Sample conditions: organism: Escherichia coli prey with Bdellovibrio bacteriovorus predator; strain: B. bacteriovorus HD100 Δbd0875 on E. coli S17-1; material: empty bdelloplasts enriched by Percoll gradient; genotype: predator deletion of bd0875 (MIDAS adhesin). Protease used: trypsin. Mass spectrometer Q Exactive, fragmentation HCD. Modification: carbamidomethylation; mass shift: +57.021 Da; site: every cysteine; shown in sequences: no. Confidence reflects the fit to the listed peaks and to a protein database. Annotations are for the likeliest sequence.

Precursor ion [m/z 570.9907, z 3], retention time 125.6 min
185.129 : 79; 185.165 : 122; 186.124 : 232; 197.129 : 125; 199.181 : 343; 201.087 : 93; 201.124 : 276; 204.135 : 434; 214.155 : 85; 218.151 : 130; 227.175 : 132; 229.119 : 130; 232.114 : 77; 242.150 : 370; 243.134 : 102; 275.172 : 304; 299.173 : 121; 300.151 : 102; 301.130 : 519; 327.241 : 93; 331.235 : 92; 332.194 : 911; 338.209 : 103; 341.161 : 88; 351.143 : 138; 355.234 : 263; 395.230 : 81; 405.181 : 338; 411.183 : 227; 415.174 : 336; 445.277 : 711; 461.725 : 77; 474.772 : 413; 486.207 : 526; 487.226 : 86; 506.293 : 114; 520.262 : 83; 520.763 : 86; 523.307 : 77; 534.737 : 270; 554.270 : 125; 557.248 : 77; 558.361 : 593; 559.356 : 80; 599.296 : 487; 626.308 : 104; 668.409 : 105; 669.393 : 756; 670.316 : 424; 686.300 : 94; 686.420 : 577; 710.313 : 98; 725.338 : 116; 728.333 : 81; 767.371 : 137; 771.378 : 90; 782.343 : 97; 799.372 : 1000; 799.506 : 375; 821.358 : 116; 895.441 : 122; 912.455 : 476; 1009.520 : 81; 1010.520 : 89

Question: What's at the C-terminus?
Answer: Residue: lysine (K).

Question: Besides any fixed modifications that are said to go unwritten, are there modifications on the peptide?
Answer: No reportable modification.

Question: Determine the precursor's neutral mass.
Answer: 1709.950 Da, found by subtracting 1.00728 from the m/z and multiplying the difference by 3.

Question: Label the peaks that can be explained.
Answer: [(204.135, "y2"), (275.172, "y3"), (332.194, "y4"), (445.277, "y5"), (558.361, "y6"), (686.420, "y7"), (799.506, "y8"), (301.130, "b2"), (415.174, "b3"), (486.207, "b4"), (599.296, "b5"), (300.151, "b5++"), (799.372, "b7"), (912.455, "b8"), (186.124, "y2-H2O"), (669.393, "y7-NH3"), (782.343, "b7-NH3"), (895.441, "b8-NH3"), (771.378, "a7"), (185.129, "AL internal"), (199.181, "LI-CO internal"), (201.087, "AE internal"), (214.155, "IQ-CO internal"), (227.175, "LI internal"), (242.150, "IQ internal"), (243.134, "EL internal"), (299.173, "NAL internal"), (355.234, "LIQ internal")]

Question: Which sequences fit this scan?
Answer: YHNALAELIQLLGAGK
Certainty: secure